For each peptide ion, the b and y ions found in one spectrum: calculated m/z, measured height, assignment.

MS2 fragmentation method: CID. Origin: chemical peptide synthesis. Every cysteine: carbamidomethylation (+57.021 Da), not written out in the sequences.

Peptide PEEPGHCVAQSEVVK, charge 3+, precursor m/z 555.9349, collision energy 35
(173.128,1) = y3^2+
(227.103,25) = b2
(246.181,3) = y2
(324.143,13) = b6^2+
(345.195,5) = y6^2+
(345.250,5) = y3
(356.145,31) = b3
(404.158,44) = b7^2+
(430.248,4) = y8^2+
(453.692,31) = b8^2+
(474.292,3) = y4
(489.211,16) = b9^2+
(510.219,20) = b5
(510.263,20) = y9^2+
(561.324,6) = y5
(578.793,10) = y10^2+
(596.756,3) = b11^2+
(607.303,5) = y11^2+
(647.278,32) = b6
(655.830,100) = y12^2+
(661.278,21) = b12^2+
(689.383,18) = y6
(720.351,34) = y13^2+
(760.346,65) = b14^2+
(760.420,65) = y7
(784.872,53) = y14^2+
(807.309,2) = b7
(859.488,31) = y8
(906.377,2) = b8
(977.415,2) = b9
(1019.519,17) = y9
(1105.473,2) = b10
(1192.505,1) = b11
(1321.548,1) = b12

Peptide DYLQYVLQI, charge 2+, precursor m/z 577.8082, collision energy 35
(260.160,8) = y2
(279.098,7) = b2
(373.245,65) = y3
(392.182,10) = b3
(472.313,14) = y4
(520.240,19) = b4
(635.376,29) = y5
(683.304,17) = b5
(763.435,7) = y6
(782.372,100) = b6
(876.519,3) = y7
(895.456,18) = b7
(1023.515,23) = b8

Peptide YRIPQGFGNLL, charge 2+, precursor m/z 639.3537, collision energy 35
(245.186,3) = y2
(320.172,10) = b2
(358.198,1) = b6^2+
(359.229,1) = y3
(416.250,2) = y4
(431.732,1) = b7^2+
(433.256,18) = b3
(460.243,1) = b8^2+
(517.264,15) = b9^2+
(530.309,1) = b4
(557.822,1) = y10^2+
(563.319,2) = y5
(573.806,100) = b10^2+
(620.340,6) = y6
(658.367,10) = b5
(715.389,3) = b6
(748.399,1) = y7
(845.452,22) = y8
(862.457,12) = b7
(919.478,2) = b8
(958.536,8) = y9
(1033.521,6) = b9
(1114.637,1) = y10
(1146.605,1) = b10

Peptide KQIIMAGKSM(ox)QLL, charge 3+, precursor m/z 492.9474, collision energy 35
(242.168,1) = b4^2+
(245.186,2) = y2
(257.161,1) = b2
(307.688,1) = b5^2+
(343.207,3) = b6^2+
(368.207,1) = y6^2+
(370.245,1) = b3
(371.718,1) = b7^2+
(373.245,1) = y3
(396.718,1) = y7^2+
(432.236,4) = y8^2+
(435.765,1) = b8^2+
(479.281,2) = b9^2+
(483.329,11) = b4
(520.280,1) = y4
(552.799,4) = b10^2+
(607.312,2) = y5
(610.841,1) = y11^2+
(614.369,3) = b5
(616.828,32) = b11^2+
(673.370,100) = b12^2+
(685.407,2) = b6
(735.407,13) = y6
(742.428,1) = b7
(792.428,1) = y7
(863.466,1) = y8
(870.523,1) = b8
(957.555,1) = b9
(994.506,1) = y9

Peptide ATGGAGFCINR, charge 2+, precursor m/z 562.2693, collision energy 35
(173.092,3) = b2
(175.119,5) = y1
(230.114,1) = b3
(287.135,8) = b4
(289.162,21) = y2
(355.176,1) = y5^2+
(358.172,21) = b5
(383.687,3) = y6^2+
(402.246,16) = y3
(415.194,5) = b6
(419.205,7) = y7^2+
(447.716,6) = y8^2+
(476.227,87) = y9^2+
(526.751,27) = y10^2+
(562.262,1) = b7
(562.277,1) = y4
(709.345,33) = y5
(722.293,3) = b8
(766.366,100) = y6
(835.377,6) = b9
(837.404,16) = y7
(894.425,11) = y8
(949.420,5) = b10
(951.447,35) = y9
(1052.494,1) = y10

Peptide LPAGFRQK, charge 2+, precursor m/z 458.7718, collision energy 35
(147.113,1) = y1
(211.144,5) = b2
(275.171,1) = y2
(282.181,2) = b3
(289.674,1) = y4^2+
(318.185,1) = y5^2+
(321.690,1) = b6^2+
(339.203,1) = b4
(353.703,9) = y6^2+
(385.719,2) = b7^2+
(402.230,100) = y7^2+
(431.272,2) = y3
(486.271,1) = b5
(578.341,4) = y4
(635.362,10) = y5
(642.372,1) = b6
(706.399,19) = y6
(770.431,2) = b7
(803.452,3) = y7

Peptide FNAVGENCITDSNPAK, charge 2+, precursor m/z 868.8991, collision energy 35
(262.119,6) = b2
(315.203,14) = y3
(333.156,16) = b3
(429.246,5) = y4
(432.224,9) = b4
(489.246,2) = b5
(503.237,1) = y9^2+
(516.278,14) = y5
(560.259,1) = y10^2+
(618.288,4) = b6
(624.780,1) = y11^2+
(631.305,16) = y6
(653.291,3) = y12^2+
(702.825,15) = y13^2+
(732.331,39) = b7
(732.352,39) = y7
(738.343,33) = y14^2+
(795.365,3) = y15^2+
(845.436,15) = y8
(892.362,2) = b8
(1005.446,27) = b9
(1005.467,27) = y9
(1106.494,5) = b10
(1119.510,33) = y10
(1221.521,12) = b11
(1248.552,11) = y11
(1305.574,100) = y12
(1308.552,4) = b12
(1404.642,21) = y13
(1422.595,12) = b13
(1475.679,7) = y14
(1519.648,1) = b14
(1590.685,3) = b15

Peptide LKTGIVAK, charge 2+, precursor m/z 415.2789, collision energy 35
(147.113,3) = y1
(218.150,4) = y2
(242.186,29) = b2
(244.166,1) = y5^2+
(257.173,1) = b5^2+
(317.218,3) = y3
(342.226,1) = b7^2+
(343.234,6) = b3
(358.737,16) = y7^2+
(400.255,5) = b4
(430.302,1) = y4
(487.324,13) = y5
(513.340,2) = b5
(588.372,100) = y6
(612.408,3) = b6
(683.445,7) = b7
(716.466,6) = y7

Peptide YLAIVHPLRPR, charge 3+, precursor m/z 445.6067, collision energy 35
(175.119,1) = y1
(272.172,1) = y2
(277.155,11) = b2
(319.708,1) = y5^2+
(348.192,3) = b3
(349.205,1) = b6^2+
(388.238,2) = y6^2+
(397.732,1) = b7^2+
(428.273,1) = y3
(437.772,9) = y7^2+
(461.276,1) = b4
(494.314,13) = y8^2+
(529.833,100) = y9^2+
(532.324,1) = b9^2+
(541.357,1) = y4
(560.344,1) = b5
(586.375,5) = y10^2+
(638.410,1) = y5
(697.403,1) = b6
(775.469,1) = y6

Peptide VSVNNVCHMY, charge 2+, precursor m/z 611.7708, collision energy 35
(182.081,5) = y1
(187.108,7) = b2
(286.176,2) = b3
(313.122,12) = y2
(355.143,3) = y5^2+
(400.219,10) = b4
(412.165,6) = y6^2+
(450.181,51) = y3
(455.714,17) = b8^2+
(469.186,21) = y7^2+
(514.262,20) = b5
(518.721,91) = y8^2+
(521.234,100) = b9^2+
(562.237,29) = y9^2+
(610.211,1) = y4
(613.330,1) = b6
(709.280,55) = y5
(773.361,9) = b7
(823.323,50) = y6
(910.420,16) = b8
(937.365,92) = y7
(1036.434,35) = y8
(1041.460,8) = b9
(1123.466,18) = y9

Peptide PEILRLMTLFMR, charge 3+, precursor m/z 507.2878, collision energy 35
(153.583,1) = y2^2+
(175.119,1) = y1
(227.103,12) = b2
(227.118,12) = y3^2+
(283.660,1) = y4^2+
(305.190,4) = b5^2+
(306.159,1) = y2
(334.183,1) = y5^2+
(340.187,3) = b3
(361.732,3) = b6^2+
(399.704,1) = y6^2+
(427.252,4) = b7^2+
(453.228,8) = y3
(453.271,8) = b4
(456.246,1) = y7^2+
(477.776,4) = b8^2+
(534.296,6) = y8^2+
(534.318,6) = b9^2+
(566.312,5) = y4
(590.838,12) = y9^2+
(607.852,1) = b10^2+
(609.372,1) = b5
(647.380,100) = y10^2+
(667.360,10) = y5
(673.372,1) = b11^2+
(711.902,55) = y11^2+
(722.456,2) = b6
(798.400,1) = y6
(853.496,1) = b7
(911.484,1) = y7
(954.544,1) = b8
(1067.585,1) = y8
(1067.628,1) = b9
(1180.669,1) = y9
(1214.697,1) = b10